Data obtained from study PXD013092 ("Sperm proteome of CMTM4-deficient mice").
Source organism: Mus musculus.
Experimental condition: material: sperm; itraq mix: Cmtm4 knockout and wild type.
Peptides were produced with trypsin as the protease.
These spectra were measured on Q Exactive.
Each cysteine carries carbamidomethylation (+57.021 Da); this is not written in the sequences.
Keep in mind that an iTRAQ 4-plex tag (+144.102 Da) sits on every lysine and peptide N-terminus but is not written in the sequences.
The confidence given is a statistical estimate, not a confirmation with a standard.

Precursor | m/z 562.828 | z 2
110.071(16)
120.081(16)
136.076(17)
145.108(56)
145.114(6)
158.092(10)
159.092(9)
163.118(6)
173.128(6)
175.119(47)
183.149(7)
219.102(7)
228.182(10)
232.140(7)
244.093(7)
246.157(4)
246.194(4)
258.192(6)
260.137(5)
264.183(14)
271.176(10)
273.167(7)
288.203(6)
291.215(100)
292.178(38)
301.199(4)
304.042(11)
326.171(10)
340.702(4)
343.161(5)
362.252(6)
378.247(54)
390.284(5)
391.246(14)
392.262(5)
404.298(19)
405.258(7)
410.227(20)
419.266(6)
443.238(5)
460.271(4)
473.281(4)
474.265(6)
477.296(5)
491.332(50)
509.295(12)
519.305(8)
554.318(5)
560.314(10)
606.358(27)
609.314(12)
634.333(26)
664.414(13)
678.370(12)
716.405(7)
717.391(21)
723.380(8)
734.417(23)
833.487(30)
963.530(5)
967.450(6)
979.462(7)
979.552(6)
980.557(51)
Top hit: FVQDLSK
ID confidence: very high
Modifications: only the fixed ones | Molecular formula: C46[13C]6H85N11[15N]2O14 | Monoisotopic mass: 1123.6481 Da | Intensity explained: 52% | Protein's organism: Mus musculus | Neutral mass: 1123.641 Da | Residues whose order the peaks leave open: none
Matched peaks: immonium F = 120.081, intact tag = 145.108, internal-QD = 244.093, a1 = 264.183, y1 = 291.215, b1 = 292.178, internal-VQD = 343.161, y2 = 378.247, b2 = 391.246, y3 = 491.332, b3 = 519.305, p-NH3++ = 554.318, y4 = 606.358, b4 = 634.333, y5-H2O = 716.405, y5-NH3 = 717.391, y5 = 734.417, y6 = 833.487